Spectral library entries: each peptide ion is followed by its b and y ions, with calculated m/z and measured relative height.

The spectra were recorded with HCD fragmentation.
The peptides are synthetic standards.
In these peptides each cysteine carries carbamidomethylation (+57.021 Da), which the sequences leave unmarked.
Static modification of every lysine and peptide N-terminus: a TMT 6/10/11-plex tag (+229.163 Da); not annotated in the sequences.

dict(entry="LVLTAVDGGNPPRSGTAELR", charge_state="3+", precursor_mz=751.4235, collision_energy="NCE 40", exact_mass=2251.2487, mz=[175.119,288.203,343.254,442.323,488.283,493.773,542.299,555.407,627.831,646.352,656.342,656.454,727.492,733.384,763.390,798.908,826.560,849.432,882.994,905.974,918.512,941.587,955.508,983.034,998.608,1039.576,1055.630,1083.591,1169.673], rel=[509,879,659,500,30,30,240,330,30,110,999,250,300,170,50,50,110,130,40,150,60,210,170,140,30,50,70,30,90], label=["y1","y2","b1","b2","y4","y9^2","y10^2","b3","y12^2","y6","y13^2","b4","b5","y7","y15^2","y16^2","b6","y17^2","b16^2","y18^2","b17^2","b7","y19^2","b18^2","b8","b19^2","b9","y10","b10"])

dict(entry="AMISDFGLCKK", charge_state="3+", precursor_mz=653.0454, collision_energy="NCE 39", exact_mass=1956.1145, mz=[301.207,367.270,376.276,432.248,503.828,532.339,545.332,605.873,632.364,706.902,747.391,763.444,791.430,828.965,951.481,1063.670], rel=[779,90,869,509,100,180,280,999,200,290,739,170,100,170,150,80], label=["b1","y2^2","y1","b2","y4^2","y5^2","b3","y6^2","b4","y8^2","b5","y9^2","b10^2","y10^2","b7","y5"])

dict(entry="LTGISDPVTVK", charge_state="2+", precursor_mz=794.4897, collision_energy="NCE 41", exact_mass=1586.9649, mz=[343.254,376.276,444.302,475.344,501.323,576.392,614.407,675.460,701.440,772.513,816.466,887.540,913.519,974.572,1012.588,1087.656,1113.635,1144.677,1212.704,1245.725], rel=[539,719,260,280,549,450,280,50,160,829,999,40,50,80,70,10,30,30,20,30], label=["b1","y1","b2","y2","b3","y3","b4","y4","b5","y5","b6","y6","b7","y7","b8","y8","b9","y9","b10","y10"])

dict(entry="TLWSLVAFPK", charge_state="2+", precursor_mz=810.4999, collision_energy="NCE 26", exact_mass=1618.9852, mz=[331.218,376.276,444.302,473.328,620.397,630.381,691.434,717.413,790.502,830.497,903.586,929.566,990.619,1000.603,1147.671,1176.698,1244.724,1289.782], rel=[140,70,270,999,380,250,470,160,300,320,110,450,240,420,460,200,20,80], label=["b1","y1","b2","y2","y3","b3","y4","b4","y5","b5","y6","b6","y7","b7","b8","y8","b9","y9"])

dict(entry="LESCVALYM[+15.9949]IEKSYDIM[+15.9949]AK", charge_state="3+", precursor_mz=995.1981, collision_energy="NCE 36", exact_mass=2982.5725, mz=[343.254,376.276,447.313,472.297,559.329,594.348,707.432,715.410,719.360,779.931,818.428,822.459,836.473,889.465,909.991,956.520,985.523,991.523,1000.036,1002.549,1072.555,1083.583,1139.081,1165.612,1312.648], rel=[528,671,300,571,214,100,257,185,414,100,585,128,285,999,43,114,114,71,71,885,157,271,200,357,57], label=["b1","y1","y2","b2","b3","y3","y4","y8^2","b4","y9^2","b5","y5","y10^2","b6","y11^2","b12^2","y6","y12^2","b13^2","b7","y7","y14^2","b15^2","b8","b9"])